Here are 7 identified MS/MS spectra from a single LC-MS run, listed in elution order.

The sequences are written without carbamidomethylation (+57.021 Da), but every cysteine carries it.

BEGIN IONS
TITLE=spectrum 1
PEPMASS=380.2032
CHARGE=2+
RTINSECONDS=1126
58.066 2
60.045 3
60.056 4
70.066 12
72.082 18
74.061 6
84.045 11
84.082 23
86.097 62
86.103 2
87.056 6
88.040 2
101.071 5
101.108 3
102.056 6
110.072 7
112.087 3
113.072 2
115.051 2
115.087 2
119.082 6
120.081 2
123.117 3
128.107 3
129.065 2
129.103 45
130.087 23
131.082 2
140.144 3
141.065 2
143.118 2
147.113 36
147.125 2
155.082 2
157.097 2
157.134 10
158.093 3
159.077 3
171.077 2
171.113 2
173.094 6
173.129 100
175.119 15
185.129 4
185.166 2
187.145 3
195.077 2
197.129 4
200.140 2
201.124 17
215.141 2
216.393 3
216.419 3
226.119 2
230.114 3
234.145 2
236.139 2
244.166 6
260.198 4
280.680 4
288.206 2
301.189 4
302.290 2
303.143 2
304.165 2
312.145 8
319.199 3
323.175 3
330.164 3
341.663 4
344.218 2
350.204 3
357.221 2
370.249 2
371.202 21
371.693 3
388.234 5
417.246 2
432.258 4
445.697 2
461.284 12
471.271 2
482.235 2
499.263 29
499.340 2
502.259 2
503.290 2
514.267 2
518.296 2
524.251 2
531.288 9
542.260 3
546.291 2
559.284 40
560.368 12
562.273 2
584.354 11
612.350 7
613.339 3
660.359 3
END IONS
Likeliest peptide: SIGSNGPK
How sure: 0.98
Ions assigned:
60.045  a1
70.066  Imm-P
84.082  Imm-K-NH3
86.097  Imm-L/I
87.056  Imm-N
101.108  Imm-K
129.103  y1-H2O
130.087  y1-NH3
143.118  int IG-CO
147.113  y1
155.082  int GP
171.113  int IG
173.129  a2
201.124  b2
244.166  y2
301.189  y3
371.202  prec-H2O++
371.693  prec-NH3++
502.259  y5
542.260  y6-NH3
559.284  y6

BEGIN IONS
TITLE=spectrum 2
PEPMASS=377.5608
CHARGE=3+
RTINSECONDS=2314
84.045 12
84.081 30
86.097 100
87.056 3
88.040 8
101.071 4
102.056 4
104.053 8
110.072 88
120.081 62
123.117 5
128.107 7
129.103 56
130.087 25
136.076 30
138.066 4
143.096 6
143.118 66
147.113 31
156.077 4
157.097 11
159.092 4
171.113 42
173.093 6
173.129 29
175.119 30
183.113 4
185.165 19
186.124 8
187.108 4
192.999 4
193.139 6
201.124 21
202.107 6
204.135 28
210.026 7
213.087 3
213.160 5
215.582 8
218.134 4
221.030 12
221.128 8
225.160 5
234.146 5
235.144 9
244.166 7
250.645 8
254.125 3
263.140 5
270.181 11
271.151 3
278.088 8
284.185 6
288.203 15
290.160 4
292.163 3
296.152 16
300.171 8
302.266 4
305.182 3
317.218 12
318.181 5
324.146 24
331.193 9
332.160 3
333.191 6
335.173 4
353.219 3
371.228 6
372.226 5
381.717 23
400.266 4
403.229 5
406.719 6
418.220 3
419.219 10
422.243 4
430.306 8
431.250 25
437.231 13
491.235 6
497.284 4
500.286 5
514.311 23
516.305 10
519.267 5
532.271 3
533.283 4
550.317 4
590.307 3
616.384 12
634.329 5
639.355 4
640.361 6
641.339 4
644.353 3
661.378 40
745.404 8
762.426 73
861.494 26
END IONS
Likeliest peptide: VGIVTFNRPK
How sure: 0.99
Ions assigned:
84.081  Imm-K-NH3
86.097  Imm-L/I
87.056  Imm-N
120.081  Imm-F
129.103  a2
130.087  y1-NH3
143.118  int GI-CO
147.113  y1
157.097  b2
171.113  int GI
173.129  int VT-CO
183.113  int VT-H2O
185.165  int IV-CO
201.124  int VT
213.160  int IV
244.166  y2
270.181  b3
271.151  int NR
331.193  y5++
371.228  int GIVT
381.717  y6++
400.266  y3
418.220  int FNR
422.243  y7-H2O++
431.250  y7++
497.284  y4-NH3
514.311  y4
516.305  y9++
519.267  int TFNR
644.353  y5-NH3
661.378  y5
745.404  y6-NH3
762.426  y6
861.494  y7

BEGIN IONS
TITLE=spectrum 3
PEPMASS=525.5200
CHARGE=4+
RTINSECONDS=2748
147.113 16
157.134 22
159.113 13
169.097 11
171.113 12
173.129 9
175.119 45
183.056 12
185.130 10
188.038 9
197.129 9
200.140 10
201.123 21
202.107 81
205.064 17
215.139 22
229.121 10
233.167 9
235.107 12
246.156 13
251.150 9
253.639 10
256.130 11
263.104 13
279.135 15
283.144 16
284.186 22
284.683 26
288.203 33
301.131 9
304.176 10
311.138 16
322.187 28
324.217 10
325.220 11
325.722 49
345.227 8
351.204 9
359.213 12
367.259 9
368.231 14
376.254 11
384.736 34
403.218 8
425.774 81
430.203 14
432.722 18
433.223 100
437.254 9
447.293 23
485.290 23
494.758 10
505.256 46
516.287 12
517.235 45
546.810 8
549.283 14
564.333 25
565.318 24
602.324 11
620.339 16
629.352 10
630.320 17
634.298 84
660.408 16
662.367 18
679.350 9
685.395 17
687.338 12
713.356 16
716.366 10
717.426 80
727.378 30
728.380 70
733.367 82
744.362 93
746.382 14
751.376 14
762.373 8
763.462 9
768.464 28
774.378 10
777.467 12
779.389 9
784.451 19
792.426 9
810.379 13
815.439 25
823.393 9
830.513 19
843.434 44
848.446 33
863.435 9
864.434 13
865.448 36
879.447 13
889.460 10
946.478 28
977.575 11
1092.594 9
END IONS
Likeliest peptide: KAPASSGGGM[Oxidation]FDFLGGGVATKK
How sure: 0.90
Ions assigned:
147.113  y1
200.140  b2
322.187  y7-NH3++
351.204  b4-NH3
359.213  y8++
368.231  b4
376.254  y3
437.254  b5-H2O
447.293  y4
546.810  y11++
620.339  y12++
660.408  y7
713.356  b9
717.426  y8
779.389  y16++
830.513  y9
977.575  y10
1092.594  y11

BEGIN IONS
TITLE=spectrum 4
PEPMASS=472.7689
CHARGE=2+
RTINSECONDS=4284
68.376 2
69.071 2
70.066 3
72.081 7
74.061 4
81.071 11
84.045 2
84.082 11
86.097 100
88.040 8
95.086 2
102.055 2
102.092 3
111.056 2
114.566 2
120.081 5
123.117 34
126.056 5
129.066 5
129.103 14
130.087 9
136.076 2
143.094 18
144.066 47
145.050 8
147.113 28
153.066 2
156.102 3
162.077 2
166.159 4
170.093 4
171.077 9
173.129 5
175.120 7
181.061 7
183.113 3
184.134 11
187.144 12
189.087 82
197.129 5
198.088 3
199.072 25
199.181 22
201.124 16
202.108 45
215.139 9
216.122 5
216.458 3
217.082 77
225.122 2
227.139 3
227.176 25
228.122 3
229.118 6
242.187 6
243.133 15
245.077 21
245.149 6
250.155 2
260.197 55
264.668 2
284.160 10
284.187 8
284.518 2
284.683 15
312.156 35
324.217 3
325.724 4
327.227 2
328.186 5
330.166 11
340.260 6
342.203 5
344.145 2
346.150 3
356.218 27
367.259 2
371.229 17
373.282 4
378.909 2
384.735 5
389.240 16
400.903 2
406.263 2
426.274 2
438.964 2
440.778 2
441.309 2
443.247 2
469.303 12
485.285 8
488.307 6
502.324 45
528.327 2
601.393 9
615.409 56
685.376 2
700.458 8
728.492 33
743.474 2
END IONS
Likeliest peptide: DEVLDILK
How sure: 0.99
Ions assigned:
72.081  Imm-V
84.045  Imm-E-H2O
84.082  Imm-K-NH3
86.097  Imm-L/I
88.040  a1
102.055  Imm-E
129.103  y1-H2O
130.087  y1-NH3
147.113  y1
217.082  a2
242.187  y2-H2O
245.077  b2
260.197  y2
328.186  int VLD
342.203  int EVL
344.145  b3
373.282  y3
488.307  y4
601.393  y5
700.458  y6
Probably mixed in: DTLLLELK/2 at m/z 472.79, with b3 330.166, y3 389.240, b4 443.247, y4 502.324, y5 615.409, b6 685.376, y6 728.492

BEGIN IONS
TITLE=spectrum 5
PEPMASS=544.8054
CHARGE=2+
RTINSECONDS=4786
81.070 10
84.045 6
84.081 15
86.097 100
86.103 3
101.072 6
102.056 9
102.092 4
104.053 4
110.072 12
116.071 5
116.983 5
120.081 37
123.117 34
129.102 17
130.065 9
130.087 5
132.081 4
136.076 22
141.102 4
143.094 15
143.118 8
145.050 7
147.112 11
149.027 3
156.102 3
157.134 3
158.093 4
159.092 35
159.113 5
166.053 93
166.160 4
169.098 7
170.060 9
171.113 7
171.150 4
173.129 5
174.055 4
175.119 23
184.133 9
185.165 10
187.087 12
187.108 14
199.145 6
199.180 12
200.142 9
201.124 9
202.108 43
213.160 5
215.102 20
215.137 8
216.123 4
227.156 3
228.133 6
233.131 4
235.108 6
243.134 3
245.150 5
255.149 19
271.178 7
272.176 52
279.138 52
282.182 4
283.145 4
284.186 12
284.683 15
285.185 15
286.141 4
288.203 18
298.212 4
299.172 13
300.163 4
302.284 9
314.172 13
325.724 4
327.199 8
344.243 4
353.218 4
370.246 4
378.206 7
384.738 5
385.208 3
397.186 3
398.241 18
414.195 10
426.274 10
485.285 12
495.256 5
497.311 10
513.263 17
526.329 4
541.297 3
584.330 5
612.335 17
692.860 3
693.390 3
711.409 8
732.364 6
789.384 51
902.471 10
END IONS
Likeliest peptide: VDVAGAVVVIM[Oxidation]
How sure: 0.99
Ions assigned:
86.097  Imm-L/I
102.056  y1-CH4SO
104.053  Imm-M
166.053  y1
187.108  a2
215.102  b2
215.137  y2-CH4SO
228.133  int VAG
279.138  y2
286.141  int DVA
298.212  int VVV
299.172  int VAGA
314.172  b3
378.206  y3
385.208  b4
495.256  b6-H2O
513.263  b6
612.335  b7
693.390  b8-H2O
711.409  b8

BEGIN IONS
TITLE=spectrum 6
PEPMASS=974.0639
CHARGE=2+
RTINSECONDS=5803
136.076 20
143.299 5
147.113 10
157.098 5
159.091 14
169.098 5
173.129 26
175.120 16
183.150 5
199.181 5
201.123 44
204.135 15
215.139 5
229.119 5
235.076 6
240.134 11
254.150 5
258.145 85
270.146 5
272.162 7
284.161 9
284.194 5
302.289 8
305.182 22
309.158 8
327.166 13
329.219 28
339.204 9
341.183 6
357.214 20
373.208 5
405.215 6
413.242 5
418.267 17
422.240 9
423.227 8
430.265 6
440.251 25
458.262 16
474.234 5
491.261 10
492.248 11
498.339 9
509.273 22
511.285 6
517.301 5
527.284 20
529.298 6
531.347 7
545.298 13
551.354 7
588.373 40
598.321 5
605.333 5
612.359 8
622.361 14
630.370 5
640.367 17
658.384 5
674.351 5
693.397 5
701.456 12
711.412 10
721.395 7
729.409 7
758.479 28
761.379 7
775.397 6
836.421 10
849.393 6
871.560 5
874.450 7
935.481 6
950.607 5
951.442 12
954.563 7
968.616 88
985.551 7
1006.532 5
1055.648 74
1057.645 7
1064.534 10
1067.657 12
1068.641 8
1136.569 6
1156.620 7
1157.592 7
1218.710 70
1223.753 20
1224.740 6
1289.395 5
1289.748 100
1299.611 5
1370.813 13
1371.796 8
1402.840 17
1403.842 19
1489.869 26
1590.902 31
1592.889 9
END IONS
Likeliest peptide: SLGVTSIAYSPLGLGLLTGK
How sure: 0.99
Ions assigned:
136.076  Imm-Y
147.113  y1
157.098  int GV
173.129  a2
201.123  b2
204.135  y2
215.139  int LT
240.134  b3-H2O
254.150  int SIA-H2O
258.145  b3
272.162  int SIA
305.182  y3
329.219  a4
339.204  b4-H2O
357.214  b4
373.208  int TSIA
418.267  y4
430.265  a5
440.251  b5-H2O
458.262  b5
517.301  a6
527.284  b6-H2O
531.347  y5
545.298  b6
551.354  int PLGLGL
588.373  y6
640.367  b7-H2O
658.384  b7
701.456  y7
729.409  b8
758.479  y8
871.560  y9
950.607  y10-H2O
968.616  y10
1055.648  y11
1218.710  y12
1289.748  y13
1402.840  y14
1403.842  y14 M+1
1489.869  y15
1590.902  y16

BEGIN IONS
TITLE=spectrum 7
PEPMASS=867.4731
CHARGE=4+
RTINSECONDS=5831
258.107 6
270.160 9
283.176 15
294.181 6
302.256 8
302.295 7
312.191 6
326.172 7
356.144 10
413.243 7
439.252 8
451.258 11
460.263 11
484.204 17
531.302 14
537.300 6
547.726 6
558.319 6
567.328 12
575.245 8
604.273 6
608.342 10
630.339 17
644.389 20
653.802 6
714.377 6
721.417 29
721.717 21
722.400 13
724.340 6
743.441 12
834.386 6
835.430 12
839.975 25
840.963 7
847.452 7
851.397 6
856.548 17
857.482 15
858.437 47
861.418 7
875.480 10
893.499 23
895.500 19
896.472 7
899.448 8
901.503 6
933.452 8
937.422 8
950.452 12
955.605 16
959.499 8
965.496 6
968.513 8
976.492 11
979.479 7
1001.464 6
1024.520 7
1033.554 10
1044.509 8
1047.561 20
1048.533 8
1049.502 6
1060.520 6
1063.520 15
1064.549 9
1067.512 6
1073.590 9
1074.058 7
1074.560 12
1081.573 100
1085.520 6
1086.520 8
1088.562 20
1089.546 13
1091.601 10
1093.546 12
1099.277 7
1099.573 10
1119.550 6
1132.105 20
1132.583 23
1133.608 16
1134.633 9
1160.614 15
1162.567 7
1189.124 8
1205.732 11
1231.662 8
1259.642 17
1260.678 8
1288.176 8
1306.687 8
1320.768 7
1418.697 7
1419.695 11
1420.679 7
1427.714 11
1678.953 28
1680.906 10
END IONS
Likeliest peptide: ATPGKPVELPTLTPEEQPNFDHLVLVLGLWR
How sure: 0.90
Ions assigned:
283.176  int PGK
294.181  int LPT-H2O
312.191  int LPT
326.172  int PVE
356.144  int PEE
439.252  int PVEL
484.204  int PEEQ
531.302  y4
537.300  b11-H2O++
608.342  int PGKPVE
644.389  y5
724.340  int PNFDHL
839.975  y14++
856.548  y7
893.499  b9
895.500  y15-NH3++
896.472  y23+++
955.605  y8
968.513  y16++
1024.520  y17-NH3++
1047.561  y27+++
1073.590  b11-H2O
1074.058  b20++
1074.560  b20++ M+1
1081.573  y18++
1091.601  b11
1132.105  y19++
1205.732  y10
1320.768  y11
1678.953  y14

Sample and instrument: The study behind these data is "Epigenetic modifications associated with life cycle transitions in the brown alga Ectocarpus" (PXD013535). The biological source of the sample is Ectocarpus siliculosus. Protease: trypsin. Instrument: Q Exactive HF-X, HCD.